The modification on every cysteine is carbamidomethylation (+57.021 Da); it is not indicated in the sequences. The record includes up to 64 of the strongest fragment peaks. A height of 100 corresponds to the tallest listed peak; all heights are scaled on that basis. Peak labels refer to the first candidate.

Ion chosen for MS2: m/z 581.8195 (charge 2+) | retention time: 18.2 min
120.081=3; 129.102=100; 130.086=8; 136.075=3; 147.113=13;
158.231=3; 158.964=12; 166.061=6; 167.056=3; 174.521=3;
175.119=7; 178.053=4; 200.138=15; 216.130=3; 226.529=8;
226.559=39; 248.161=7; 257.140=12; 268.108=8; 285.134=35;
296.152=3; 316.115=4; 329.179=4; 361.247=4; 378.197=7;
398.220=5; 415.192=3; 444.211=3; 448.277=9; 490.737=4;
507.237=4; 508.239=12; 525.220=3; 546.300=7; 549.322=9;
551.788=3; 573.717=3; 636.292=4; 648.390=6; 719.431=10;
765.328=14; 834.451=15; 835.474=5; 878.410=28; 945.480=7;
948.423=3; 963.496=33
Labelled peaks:
147.113 → y1
248.161 → y2
361.247 → y3
448.277 → y4
549.322 → y5
648.390 → y6
719.431 → y7
834.451 → y8
963.496 → y9
546.300 → y10 2+
200.138 → b2
329.179 → b3
444.211 → b4
129.102 → y1-H2O
130.086 → y1-NH3
945.480 → y9-H2O
316.115 → internal EDA
Proposed sequence: AKEDAVTSLTK [confident]
Modified residues: none | Theoretical neutral mass: 1161.6241 Da | Explained intensity: 50% | Bond coverage: 10 of 10 | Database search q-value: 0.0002
Probably mixed in: FHIEEEGSSK (2+), giving b2 285.134, y4 378.197, b3 398.220, y5 507.237, y7 765.328, y8 878.410

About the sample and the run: The sample originates from Fomitopsis pinicola. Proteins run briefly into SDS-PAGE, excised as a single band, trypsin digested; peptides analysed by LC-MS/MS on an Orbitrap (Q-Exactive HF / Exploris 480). Enzymatic digestion was performed using trypsin. Mass spectrometer: Orbitrap Exploris 480.